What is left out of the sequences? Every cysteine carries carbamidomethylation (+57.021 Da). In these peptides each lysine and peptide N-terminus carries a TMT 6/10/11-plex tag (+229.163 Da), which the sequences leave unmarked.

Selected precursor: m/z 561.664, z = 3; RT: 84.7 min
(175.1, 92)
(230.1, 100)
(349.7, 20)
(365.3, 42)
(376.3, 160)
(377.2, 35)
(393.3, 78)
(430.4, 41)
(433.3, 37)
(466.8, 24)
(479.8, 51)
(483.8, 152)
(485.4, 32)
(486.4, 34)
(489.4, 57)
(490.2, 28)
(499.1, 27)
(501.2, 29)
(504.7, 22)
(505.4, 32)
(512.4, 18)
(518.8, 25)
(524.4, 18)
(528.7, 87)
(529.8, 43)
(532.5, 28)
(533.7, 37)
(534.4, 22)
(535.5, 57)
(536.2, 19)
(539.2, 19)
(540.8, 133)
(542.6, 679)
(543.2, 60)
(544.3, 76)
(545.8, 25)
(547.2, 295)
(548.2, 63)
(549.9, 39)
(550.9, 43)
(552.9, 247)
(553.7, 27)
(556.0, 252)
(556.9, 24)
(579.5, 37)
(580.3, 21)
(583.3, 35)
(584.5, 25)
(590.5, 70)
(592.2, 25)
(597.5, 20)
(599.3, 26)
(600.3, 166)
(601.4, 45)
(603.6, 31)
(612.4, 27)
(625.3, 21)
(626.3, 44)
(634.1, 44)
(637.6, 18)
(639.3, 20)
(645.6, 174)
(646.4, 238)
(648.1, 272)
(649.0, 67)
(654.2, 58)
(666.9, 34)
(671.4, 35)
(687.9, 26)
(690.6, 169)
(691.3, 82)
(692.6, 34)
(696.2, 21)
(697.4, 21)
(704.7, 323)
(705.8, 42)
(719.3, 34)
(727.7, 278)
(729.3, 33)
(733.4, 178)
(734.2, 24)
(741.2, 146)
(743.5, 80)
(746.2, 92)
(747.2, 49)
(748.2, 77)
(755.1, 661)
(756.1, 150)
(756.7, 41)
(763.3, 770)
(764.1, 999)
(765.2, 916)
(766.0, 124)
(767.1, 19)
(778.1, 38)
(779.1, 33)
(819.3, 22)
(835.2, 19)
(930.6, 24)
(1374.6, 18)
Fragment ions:
- y1 +R, 175.1
- y5, 600.3
- y7 2+ +FK, 552.9
- b1 +Y, 393.3
- b2 +W, 579.5
- b4 2+ +FK, 542.6
- b6 2+ +PN, 648.1
- b7 2+ +I, 704.7
- b8 2+ +T, 755.1
- a1, 365.3
- p-H2O 3+, 556.0
- y5 isotope, 601.4
ID: YWFKPNITR [secure]
Share of listed intensity explained: 27%; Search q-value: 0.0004; Protein's organism: Homo sapiens; Order not shown by the fragments: F3-K4, P5-N6

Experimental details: Organism(s): Homo sapiens. Conditions of this sample: fraction: 17. The proteins were cleaved with trypsin. Run on Orbitrap Fusion Lumos, fragmented with CID. Low-resolution MS/MS; allow 0.5 m/z on fragment masses.